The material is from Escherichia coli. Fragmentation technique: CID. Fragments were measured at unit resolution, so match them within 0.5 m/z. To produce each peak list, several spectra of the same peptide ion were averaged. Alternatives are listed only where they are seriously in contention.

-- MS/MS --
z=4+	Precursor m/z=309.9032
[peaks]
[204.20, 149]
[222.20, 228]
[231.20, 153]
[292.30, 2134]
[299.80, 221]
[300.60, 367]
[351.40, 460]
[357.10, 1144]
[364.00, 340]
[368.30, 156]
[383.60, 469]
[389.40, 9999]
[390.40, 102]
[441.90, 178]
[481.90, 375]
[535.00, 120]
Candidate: APWFHHQEGK
Est. probability: 99%
Alternative assignments: none
PTMs: none
From protein: Glycerophosphodiester phosphodiesterase, periplasmic (glpQ, P09394)
Order not shown by the fragments: A1-P2, W3-H5, H6-K10
Fragment ions: y5^2+ 299.80, y8^3+ 357.10